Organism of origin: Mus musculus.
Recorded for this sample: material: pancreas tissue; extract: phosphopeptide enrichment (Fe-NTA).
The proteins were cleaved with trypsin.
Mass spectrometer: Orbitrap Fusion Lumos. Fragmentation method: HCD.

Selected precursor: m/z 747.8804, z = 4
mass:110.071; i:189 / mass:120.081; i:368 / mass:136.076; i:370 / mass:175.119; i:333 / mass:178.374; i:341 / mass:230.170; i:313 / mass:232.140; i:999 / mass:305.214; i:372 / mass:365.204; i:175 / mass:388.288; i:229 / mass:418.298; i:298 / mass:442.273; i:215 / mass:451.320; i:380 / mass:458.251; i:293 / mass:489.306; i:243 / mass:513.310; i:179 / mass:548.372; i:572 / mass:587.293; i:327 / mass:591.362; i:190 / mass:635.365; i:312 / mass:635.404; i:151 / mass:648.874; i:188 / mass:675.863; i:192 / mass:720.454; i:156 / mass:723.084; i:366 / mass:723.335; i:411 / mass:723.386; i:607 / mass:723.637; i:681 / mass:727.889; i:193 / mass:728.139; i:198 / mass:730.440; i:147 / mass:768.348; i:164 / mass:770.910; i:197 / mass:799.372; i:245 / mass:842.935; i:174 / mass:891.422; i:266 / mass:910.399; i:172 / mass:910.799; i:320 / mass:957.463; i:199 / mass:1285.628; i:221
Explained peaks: 175.119 -> y1 +R; 232.140 -> y2 +G; 489.306 -> y6^2+; 675.863 -> y9^2+ +EED; 418.298 -> b1 +[+304.2071]-L; 591.362 -> b5-H3PO4^2+; 648.874 -> b6-H3PO4^2+; 770.910 -> b8-H3PO4^2+; 957.463 -> b11-H3PO4^2+; 723.386 -> prec-H3PO4^4+; 120.081 -> immonium F; 305.214 -> intact tag; 723.637 -> prec-H3PO4^4+ M+1
Best match: [+304.2071]-LK[+304.2071]FS[+79.9663]DDEDEEDVVK[+304.2071]DGR
Confidence: fairly confident
Modifications: a TMTpro tag on the N-terminus, a TMTpro tag on K2, phosphorylation on S4 and a TMTpro tag on K14 | Formula: C107[13C]21H206N25[15N]6O47P | Intensity explained: 41% | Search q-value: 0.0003 | Protein match: Protein PRRC2B (Prrc2b, Q7TPM1) | Taxon: Mus musculus | Order not fixed by the main ion series: K2-D8, E9-D11, V12-D15